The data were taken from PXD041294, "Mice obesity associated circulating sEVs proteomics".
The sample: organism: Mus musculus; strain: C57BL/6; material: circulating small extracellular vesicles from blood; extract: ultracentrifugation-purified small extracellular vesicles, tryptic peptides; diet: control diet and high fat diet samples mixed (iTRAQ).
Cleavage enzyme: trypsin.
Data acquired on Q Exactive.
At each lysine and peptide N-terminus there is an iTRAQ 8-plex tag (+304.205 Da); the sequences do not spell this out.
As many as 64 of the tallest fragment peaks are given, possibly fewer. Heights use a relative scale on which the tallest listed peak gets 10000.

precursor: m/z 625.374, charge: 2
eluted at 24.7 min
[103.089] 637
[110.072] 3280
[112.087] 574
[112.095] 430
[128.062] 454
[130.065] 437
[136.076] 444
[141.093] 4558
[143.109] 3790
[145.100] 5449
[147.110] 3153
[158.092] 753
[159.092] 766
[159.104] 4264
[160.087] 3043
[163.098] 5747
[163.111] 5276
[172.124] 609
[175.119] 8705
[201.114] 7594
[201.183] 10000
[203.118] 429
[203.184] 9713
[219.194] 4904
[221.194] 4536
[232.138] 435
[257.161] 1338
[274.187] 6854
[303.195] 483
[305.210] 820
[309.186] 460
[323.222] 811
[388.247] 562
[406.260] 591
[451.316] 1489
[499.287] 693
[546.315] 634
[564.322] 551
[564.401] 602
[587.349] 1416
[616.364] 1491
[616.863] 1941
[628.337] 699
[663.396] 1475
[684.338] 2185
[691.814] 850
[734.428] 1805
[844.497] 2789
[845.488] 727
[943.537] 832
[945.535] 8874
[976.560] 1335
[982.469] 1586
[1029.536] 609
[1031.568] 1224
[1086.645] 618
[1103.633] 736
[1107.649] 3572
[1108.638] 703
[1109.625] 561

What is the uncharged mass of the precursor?
1248.733 Da, where the mass equals 2 times (m/z − 1.00728).

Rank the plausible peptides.
TGTVALEVR (firm, 99%)

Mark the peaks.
{"imm R-NH3": 112.087, "y1-NH3": 158.092, "y1": 175.119, "y2-NH3": 257.161, "y2": 274.187, "cleaved tag": 305.210, "b1": 406.260, "y4-NH3": 499.287, "b3-H2O": 546.315, "b3": 564.322, "y5": 587.349, "prec-H2O++": 616.364, "prec-NH3++": 616.863, "b4": 663.396, "b5": 734.428, "y8": 844.497, "b7": 976.560}

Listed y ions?
y1, y2, y5 and y8.

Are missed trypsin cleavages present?
None present.

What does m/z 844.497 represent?
The peak at m/z 844.497 belongs to y8, i.e. the last 8 residues (GTVALEVR), charge 1+.

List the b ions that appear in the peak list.
b1, b3, b4, b5 and b7.